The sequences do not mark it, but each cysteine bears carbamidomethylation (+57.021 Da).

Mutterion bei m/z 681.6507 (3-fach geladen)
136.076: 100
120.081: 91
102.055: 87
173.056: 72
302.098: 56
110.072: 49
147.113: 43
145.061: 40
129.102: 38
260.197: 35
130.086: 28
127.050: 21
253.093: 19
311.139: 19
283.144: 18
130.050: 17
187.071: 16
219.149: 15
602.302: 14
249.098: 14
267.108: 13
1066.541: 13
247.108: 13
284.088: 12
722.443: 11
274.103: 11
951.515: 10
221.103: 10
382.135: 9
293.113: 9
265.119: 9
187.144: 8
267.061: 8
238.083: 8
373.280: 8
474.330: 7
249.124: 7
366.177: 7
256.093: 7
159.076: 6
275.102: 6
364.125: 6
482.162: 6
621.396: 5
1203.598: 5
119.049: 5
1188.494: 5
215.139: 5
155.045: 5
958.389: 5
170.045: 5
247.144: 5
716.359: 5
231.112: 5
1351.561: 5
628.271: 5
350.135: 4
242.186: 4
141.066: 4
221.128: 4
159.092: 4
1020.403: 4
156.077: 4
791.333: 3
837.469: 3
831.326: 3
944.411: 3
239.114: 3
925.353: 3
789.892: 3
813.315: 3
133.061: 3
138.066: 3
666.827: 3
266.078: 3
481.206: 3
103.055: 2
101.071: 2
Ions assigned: 147.11 (y1 +K); 260.20 (y2 +L); 373.28 (y3 +I); 187.14 (y3++); 474.33 (y4 +T); 621.40 (y5 +F); 722.44 (y6 +T); 837.47 (y7 +N[Deamidated]); 951.52 (y9 +GG); 1066.54 (y10 +D); 1203.60 (y11 +H); 602.30 (y11++); 666.83 (y12++ +E); 716.36 (y13++ +V); 789.89 (y14++ +F); 173.06 (b2 +DG); 302.10 (b3 +E); 129.10 (y1-H2O); 130.09 (y1-NH3); 242.19 (y2-H2O); 155.05 (b2-H2O); 284.09 (b3-H2O); 145.06 (a2); 274.10 (a3); 159.08 (int(GE-CO)); 187.07 (int(GE)); 215.14 (int(TI)); 219.15 (int(FV-CO)); 221.13 (int(TF-CO)); 231.11 (int(TF-H2O)); 239.11 (int(EH-CO)); 247.14 (int(FV)); 249.10 (int(EH-H2O)); 249.12 (int(TF)); 253.09 (int(HD)); 265.12 (int(EY-CO)); 267.11 (int(EH)); 275.10 (int(EY-H2O)); 283.14 (int(YF-CO)); 293.11 (int(EY)); 311.14 (int(YF)); 350.14 (int(GEY)); 364.13 (int(EHD-H2O)); 366.18 (int(VEH)); 382.14 (int(EHD)); 481.21 (int(VEHD)); 102.06 (imm(E)); 110.07 (imm(H)); 120.08 (imm(F)); 136.08 (imm(Y))
Matches:
  DGEYFVEHDGGN[Deamidated]TFTILK [confident, 99%]
Modified residues: deamidation on N12 | Monoisotopic mass: 2041.9269 Da | Backbone bonds with an ion: 15 of 17 | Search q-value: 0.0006 | Source protein: RCG31930 (Mup4, A0A8I6A4R9) | Position in protein: 96-113 | Protein's organism: Rattus norvegicus | Precursor neutral mass: 2041.930 Da | Residues whose order the peaks leave open: D1-G2

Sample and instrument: The sample is from Rattus norvegicus. Experimental condition: method: nanoLC-MS/MS, data-dependent acquisition, label-free. Protease for the digest: trypsin.